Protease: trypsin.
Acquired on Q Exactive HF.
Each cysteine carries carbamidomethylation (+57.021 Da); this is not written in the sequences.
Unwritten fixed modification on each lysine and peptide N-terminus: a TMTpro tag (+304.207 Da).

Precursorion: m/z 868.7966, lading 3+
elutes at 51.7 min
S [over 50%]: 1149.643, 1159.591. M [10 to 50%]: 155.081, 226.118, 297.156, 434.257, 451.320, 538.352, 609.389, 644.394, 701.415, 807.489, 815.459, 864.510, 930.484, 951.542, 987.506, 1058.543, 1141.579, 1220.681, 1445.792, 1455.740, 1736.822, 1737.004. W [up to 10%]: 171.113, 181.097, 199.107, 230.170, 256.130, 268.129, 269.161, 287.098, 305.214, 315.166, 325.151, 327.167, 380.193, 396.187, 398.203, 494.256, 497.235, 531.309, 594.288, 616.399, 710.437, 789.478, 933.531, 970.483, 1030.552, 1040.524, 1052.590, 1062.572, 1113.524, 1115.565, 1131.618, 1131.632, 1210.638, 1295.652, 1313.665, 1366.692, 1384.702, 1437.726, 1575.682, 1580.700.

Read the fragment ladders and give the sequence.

The precursor is at m/z 868.7966, its charge is 3+, and its neutral mass is 2603.368 Da.

y ions: C-terminus first, starting mass water plus a proton (19.018):
y1 451.320: +432.302 = K(+304.21)
y2 538.352: +87.032 = S
y3 609.389: +71.037 = A
y4 710.437: +101.048 = T
y5 807.489: +97.052 = P
y6 864.510: +57.021 = G
y7 951.542: +87.032 = S
y8 1052.590: +101.048 = T
y9 1149.643: +97.053 = P
y10 1220.681: +71.038 = A
y ion 1445.792: +225.111 = a mass that would fit P + Q
From the last y ion to the intact peptide (MH+): 1158.58 = a gap, not read here

Reading from the N-terminal end, the b series starts at a proton (1.007):
b1 434.257: +433.250 = E with the terminal +304.21
b2 531.309: +97.052 = P
b3 644.394: +113.085 = L/I
b4 701.415: +57.021 = G
b5 815.459: +114.044 = N
b6 930.484: +115.025 = D
b7 987.506: +57.022 = G
b8 1058.543: +71.037 = A
b9 1159.591: +101.048 = T
b11 1313.665: +154.074 = a mass that would fit G + P
b12 1384.702: +71.037 = A
b13 1455.740: +71.038 = A

Together the steps give EPLGNDGAT[gap 154.074]AAPTSGPTASK, with each open stretch written as its mass. Leu and Ile weigh the same, so both are written L.

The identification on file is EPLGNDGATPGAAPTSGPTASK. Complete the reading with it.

154.074 Da is PG, whose residues add up to 154.074.
The peptide's calculated mass is 2603.369 Da.

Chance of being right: 99%
Labelled peaks: [(1149.64, "y9+"), (1159.59, "b9+"), (807.49, "y5+"), (434.26, "b1+"), (1058.54, "b8+"), (538.35, "y2+"), (1445.79, "y13+"), (864.51, "y6+"), (644.39, "b3+"), (226.12, "int PGA"), (930.48, "b6+"), (1141.58, "b9-H2O+"), (951.54, "y7+"), (297.16, "int PGAA"), (609.39, "y3+"), (451.32, "y1+"), (1220.68, "y10+"), (987.51, "b7+"), (155.08, "int PG"), (701.42, "b4+"), (815.46, "b5+"), (1455.74, "b13+"), (1052.59, "y8+"), (1384.70, "b12+"), (1030.55, "a8+"), (710.44, "y4+"), (1295.65, "b11-H2O+"), (171.11, "int LG"), (531.31, "b2+"), (199.11, "int TP"), (933.53, "y7-H2O+"), (1366.69, "b12-H2O+"), (1437.73, "b13-H2O+"), (970.48, "b7-NH3+"), (497.24, "int PLGND"), (181.10, "int TP-H2O"), (1131.63, "y9-H2O+"), (616.40, "a3+"), (1313.67, "b11+"), (256.13, "int TPG"), (305.21, "tag ion"), (287.10, "int GND"), (789.48, "y5-H2O+"), (327.17, "int GATP"), (1040.52, "b8-H2O+")]